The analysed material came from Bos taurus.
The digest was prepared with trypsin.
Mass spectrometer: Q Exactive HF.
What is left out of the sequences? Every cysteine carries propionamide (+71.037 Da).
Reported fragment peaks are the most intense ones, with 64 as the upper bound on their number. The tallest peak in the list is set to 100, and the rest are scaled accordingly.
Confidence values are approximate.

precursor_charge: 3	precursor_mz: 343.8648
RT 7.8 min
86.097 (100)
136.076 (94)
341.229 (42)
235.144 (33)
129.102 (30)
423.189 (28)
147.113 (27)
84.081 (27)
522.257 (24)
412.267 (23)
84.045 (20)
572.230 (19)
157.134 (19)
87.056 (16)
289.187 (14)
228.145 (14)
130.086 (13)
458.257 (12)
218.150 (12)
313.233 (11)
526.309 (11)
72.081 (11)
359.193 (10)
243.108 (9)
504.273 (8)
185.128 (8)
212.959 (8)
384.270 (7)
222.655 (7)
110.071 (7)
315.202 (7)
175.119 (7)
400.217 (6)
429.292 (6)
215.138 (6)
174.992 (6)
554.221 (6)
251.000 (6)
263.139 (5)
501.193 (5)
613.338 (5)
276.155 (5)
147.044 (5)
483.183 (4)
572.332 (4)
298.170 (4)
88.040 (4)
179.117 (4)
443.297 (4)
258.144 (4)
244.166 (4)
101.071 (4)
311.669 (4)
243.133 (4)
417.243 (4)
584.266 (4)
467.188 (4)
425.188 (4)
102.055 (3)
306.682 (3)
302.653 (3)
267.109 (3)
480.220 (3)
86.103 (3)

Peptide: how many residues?
Residues: 10.

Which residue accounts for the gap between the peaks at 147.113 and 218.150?
The match is alanine (A): gap 71.037, residue mass 71.037.

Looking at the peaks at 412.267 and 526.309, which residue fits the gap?
The gap comes to 114.042. The residue that fits is asparagine (N), residue mass 114.043.

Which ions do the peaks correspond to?
- 84.045: imm Q-NH3
- 84.081: imm K-NH3
- 86.097: imm L/I
- 87.056: imm N
- 101.071: imm Q
- 129.102: y1-H2O
- 130.086: y1-NH3
- 147.113: y1
- 218.150: y2
- 228.145: b2
- 289.187: y3
- 298.170: b6-H2O^2
- 313.233: a3
- 341.229: b3
- 384.270: a4
- 400.217: y4-NH3
- 412.267: b4
- 417.243: y4
- 504.273: y5
- 526.309: b5
- 613.338: b6

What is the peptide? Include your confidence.
* RALANSQAAK (99%)

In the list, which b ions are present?
b2, b3, b4, b5 and b6.

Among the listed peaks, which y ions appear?
y1, y2, y3, y4 and y5.